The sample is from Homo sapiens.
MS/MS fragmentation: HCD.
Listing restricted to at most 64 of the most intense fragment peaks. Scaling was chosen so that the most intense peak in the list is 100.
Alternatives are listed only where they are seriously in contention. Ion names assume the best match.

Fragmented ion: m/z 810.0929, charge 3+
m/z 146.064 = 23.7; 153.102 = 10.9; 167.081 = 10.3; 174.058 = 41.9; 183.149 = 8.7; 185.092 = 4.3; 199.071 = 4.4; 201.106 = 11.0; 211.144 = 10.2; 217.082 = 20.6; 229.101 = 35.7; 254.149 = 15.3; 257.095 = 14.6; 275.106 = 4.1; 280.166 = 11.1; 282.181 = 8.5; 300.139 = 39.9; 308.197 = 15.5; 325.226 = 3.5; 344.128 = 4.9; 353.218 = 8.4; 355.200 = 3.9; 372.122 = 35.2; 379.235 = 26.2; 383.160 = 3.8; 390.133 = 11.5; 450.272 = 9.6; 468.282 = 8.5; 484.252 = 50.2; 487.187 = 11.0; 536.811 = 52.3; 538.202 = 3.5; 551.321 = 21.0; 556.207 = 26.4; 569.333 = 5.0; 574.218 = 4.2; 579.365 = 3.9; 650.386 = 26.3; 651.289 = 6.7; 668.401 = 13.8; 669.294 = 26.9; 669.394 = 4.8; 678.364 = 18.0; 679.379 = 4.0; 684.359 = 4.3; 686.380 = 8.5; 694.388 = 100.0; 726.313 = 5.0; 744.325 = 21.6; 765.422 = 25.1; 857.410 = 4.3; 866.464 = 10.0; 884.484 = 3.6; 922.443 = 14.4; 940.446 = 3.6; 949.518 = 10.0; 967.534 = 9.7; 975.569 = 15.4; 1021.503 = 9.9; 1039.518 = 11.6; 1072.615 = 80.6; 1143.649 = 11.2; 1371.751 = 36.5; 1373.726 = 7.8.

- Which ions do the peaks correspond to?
  * 484.252 = y4
* 694.388 = y6
* 765.422 = y7
* 975.569 = y9
* 1072.615 = y10
* 536.811 = y10 2+
* 1143.649 = y11
* 1371.751 = y13
* 686.380 = y13 2+
* 174.058 = b1
* 275.106 = b2
* 390.133 = b3
* 487.187 = b4
* 574.218 = b5
* 744.325 = b7
* 857.410 = b8
* 257.095 = b2-H2O
* 372.122 = b3-H2O
* 556.207 = b5-H2O
* 669.294 = b6-H2O
* 726.313 = b7-H2O
* 940.446 = b9-H2O
* 1039.518 = b10-H2O
* 146.064 = a1
* 167.081 = int. PS-H2O
* 183.149 = int. PL-CO
* 185.092 = int. PS
* 199.071 = int. TD-H2O
* 201.106 = int. PM-CO
* 211.144 = int. PL
* 217.082 = int. TD
* 229.101 = int. PM
* 282.181 = int. PLA
* 300.139 = int. PMA
* 308.197 = int. PPL
* 355.200 = int. PSLG
* 379.235 = int. APPL
* 468.282 = int. PSLGL
* 569.333 = int. PSLGLT

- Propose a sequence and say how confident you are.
  #1 (ac)-MTDPSLGLTVPMAPPLAPLPPRD - 99%

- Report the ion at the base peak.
  The peak at m/z 694.388 comes from y6, that is, the last 6 residues (PLPPRD), charge 1+.

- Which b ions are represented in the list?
  b1, b2, b3, b4, b5, b7 and b8.

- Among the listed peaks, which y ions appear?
  y4, y6, y7, y9, y10, y11 and y13.